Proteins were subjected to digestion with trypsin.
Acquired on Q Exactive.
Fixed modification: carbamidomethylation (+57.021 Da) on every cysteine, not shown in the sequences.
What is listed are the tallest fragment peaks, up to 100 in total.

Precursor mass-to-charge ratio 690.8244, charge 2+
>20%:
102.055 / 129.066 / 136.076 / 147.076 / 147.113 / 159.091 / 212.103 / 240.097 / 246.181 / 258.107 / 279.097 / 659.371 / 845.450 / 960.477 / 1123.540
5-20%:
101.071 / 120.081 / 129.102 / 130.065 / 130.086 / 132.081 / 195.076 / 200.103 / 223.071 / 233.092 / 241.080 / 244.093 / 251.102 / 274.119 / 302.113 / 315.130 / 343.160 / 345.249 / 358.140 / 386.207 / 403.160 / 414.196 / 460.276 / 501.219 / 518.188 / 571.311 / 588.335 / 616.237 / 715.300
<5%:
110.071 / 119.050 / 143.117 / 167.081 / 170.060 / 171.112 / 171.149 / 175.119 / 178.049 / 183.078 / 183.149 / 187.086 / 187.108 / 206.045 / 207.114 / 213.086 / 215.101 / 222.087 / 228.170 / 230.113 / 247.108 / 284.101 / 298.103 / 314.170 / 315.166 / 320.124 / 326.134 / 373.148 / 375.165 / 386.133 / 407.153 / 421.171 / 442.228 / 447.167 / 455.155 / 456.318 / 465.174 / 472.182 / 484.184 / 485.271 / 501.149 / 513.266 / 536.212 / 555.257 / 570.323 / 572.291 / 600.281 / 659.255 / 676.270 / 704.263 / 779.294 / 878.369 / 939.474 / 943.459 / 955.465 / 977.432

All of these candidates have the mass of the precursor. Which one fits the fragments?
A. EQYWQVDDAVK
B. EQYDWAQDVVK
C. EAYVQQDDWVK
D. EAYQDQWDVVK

Select B (EQYDWAQDVVK). Compare the matched b and y ions: 6 for A, 11 for B, 2 for C and 4 for D.

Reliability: secure
Interpreted peaks:
  101.071 Q immonium
  102.055 a1
  129.102 y1-H2O
  130.086 y1-NH3
  136.076 Y immonium
  147.113 y1
  159.091 W immonium
  187.108 int DV-CO
  200.103 int AQ
  215.101 int DV
  228.170 y2-H2O
  230.113 a2
  240.097 b2-H2O
  241.080 b2-NH3
  244.093 int QD
  246.181 y2
  251.102 int YD-CO
  258.107 b2
  274.119 int DW-CO
  279.097 int YD
  302.113 int DW
  314.170 int DVV
  315.130 int AQD
  343.160 int QDV
  345.249 y3
  373.148 int DWA
  403.160 b3-H2O
  407.153 int QYD
  414.196 int AQDV
  421.171 b3
  442.228 int QDVV
  460.276 y4
  465.174 int YDW
  518.188 b4-H2O
  536.212 int YDWA
  570.323 y5-H2O
  571.311 y5-NH3
  588.335 y5
  659.371 y6
  704.263 b5-H2O
  845.450 y7
  943.459 y8-NH3
  960.477 y8
  1123.540 y9